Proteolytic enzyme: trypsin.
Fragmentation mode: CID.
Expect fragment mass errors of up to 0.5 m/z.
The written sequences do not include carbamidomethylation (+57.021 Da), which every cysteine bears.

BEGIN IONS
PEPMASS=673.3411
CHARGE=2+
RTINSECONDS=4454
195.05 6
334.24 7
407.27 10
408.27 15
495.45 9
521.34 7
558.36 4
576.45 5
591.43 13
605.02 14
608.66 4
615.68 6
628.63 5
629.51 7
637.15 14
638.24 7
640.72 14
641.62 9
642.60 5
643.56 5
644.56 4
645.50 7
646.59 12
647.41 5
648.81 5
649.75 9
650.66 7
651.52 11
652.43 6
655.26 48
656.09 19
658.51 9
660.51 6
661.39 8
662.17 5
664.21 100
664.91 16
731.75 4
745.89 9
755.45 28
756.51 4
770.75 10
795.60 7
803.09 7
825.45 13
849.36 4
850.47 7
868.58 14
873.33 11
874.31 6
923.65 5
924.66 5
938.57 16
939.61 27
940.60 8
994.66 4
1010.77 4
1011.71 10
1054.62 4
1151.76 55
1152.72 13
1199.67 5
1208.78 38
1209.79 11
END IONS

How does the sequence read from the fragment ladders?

Neutral mass 1344.668 Da (precursor m/z 673.3411, 2+).

For the y series, read from the C-terminus and start from water plus a proton (19.018):
y 408.27: +389.25 = an open gap
y 521.34: +113.07 = L/I
y 755.45: +234.11 = a gap that fits A + Y, or F + S, or H + P, or M(+15.99) + S (order open)
y 868.58: +113.13 = L/I
y 939.61: +71.03 = A
y 1054.62: +115.01 = D
y 1151.76: +97.14 = P
y 1208.78: +57.02 = G
What remains between the final y ion and the whole peptide (MH+)? 136.89 = H

b-ion series, N-terminus onward, starting at 1.007 (a proton):
b2 195.05: +194.04 = a gap that fits G + H, or P + P (order open)
b4 407.27: +212.22 = a gap that fits D + P, or L/I + V (order open)
b6 591.43: +184.16 = a gap that fits A + L/I, or P + S (order open)
b8 825.45: +234.02 = a gap that fits A + Y, or F + S, or H + P, or M(+15.99) + S (order open)
b9 938.57: +113.12 = L/I
b 1199.67: +261.10 = a gap that fits C(+57.02) + T, or F + N, or M(+15.99) + N (order open)
Going from the last b ion to the whole peptide (MH+ minus water): 127.99 = K/Q

Putting the steps together: HGPDAL<234.02>L<261.10>(K/Q). This is not a full sequence. Read L as L or I.

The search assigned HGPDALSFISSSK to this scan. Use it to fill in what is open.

234.02 = SF (calculated 234.100)
261.10 = SSS (calculated 261.096)
The peptide's calculated mass is 1344.667 Da.

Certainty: 0.99
Peak identities:
  664.21 precursor-H2O(2+)
  1151.76 y11
  1208.78 y12
  755.45 y7
  939.61 y9
  938.57 b9
  408.27 y4
  605.02 y12(2+)
  868.58 y8
  1152.72 y11 isotope
  591.43 b6
  825.45 b8
  1209.79 y12 isotope
  651.52 y6-NH3
  407.27 b4
  940.60 y9 isotope
  850.47 y8-H2O
  521.34 y5
  652.43 y6-NH3 isotope
  660.51 b7-H2O
  195.05 b2
  1199.67 b12
  576.45 y11(2+)
  756.51 y7 isotope
  1054.62 y10